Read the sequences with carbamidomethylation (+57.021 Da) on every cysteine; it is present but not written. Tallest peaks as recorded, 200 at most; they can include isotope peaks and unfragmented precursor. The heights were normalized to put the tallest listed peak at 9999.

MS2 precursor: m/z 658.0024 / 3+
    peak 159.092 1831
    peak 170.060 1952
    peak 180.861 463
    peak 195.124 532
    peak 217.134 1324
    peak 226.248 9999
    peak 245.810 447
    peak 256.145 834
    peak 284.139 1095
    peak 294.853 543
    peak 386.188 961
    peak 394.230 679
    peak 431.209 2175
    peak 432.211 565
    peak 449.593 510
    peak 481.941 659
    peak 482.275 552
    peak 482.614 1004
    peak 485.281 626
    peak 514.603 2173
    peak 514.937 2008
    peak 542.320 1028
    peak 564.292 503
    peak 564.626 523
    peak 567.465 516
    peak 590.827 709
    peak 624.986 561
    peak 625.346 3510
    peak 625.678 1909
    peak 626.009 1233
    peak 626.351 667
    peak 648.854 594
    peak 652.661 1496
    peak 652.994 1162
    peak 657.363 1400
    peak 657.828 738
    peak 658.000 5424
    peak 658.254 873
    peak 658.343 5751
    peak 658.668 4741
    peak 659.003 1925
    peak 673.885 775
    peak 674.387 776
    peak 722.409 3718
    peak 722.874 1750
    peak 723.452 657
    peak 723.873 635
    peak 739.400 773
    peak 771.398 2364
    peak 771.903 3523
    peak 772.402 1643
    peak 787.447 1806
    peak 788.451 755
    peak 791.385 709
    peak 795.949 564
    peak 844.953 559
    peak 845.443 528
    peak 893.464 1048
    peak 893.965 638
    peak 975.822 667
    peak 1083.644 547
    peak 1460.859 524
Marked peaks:
787.447  y7
394.230  y7^2+
1083.644  y10
542.320  y10^2+
722.874  y13^2+
771.398  y14^2+
514.603  y14^3+
893.464  y16^2+
284.139  b2
431.209  b3
723.452  y7-64
485.281  y9-17^2+
673.885  y13-98^2+
722.409  y14-98^2+
739.400  y14-64^2+
795.949  y15-98^2+
791.385  b7-98
256.145  a2
625.346  precursor-98^3+
658.000  precursor^3+
159.092  immonium W
432.211  b3 M+1
514.937  y14^3+ M+1
625.678  precursor-98^3+ M+1
626.009  precursor-98^3+ M+2
674.387  y13-98^2+ M+1
771.903  y14^2+ M+1
772.402  y14^2+ M+2
788.451  y7 M+1
893.965  y16^2+ M+1
Peptide call: WPFPPPS[Phospho]PAKPIM[Oxidation]AALR
Confidence in the match: 90%
PTMs: phosphorylation on S7 and oxidation on M13; Molecular formula: C91H139N22O23PS; Explained intensity: 52%; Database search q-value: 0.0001; Residues the ladder does not order: P5-S7, P8-K10, P11-R17

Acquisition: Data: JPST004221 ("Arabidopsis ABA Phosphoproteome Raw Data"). The sample was obtained from Arabidopsis thaliana. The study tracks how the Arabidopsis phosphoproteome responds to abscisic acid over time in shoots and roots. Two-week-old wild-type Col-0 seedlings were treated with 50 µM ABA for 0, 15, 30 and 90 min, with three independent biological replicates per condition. Sample conditions: strain: Col-0; genotype: wild type; material: root; treatment: abscisic acid (ABA); dose: 50 µM; time: 0 min; extract: phosphopeptide enrichment (HAMMOC). The digesting enzyme was trypsin. MS instrument: Q Exactive | fragmentation: HCD.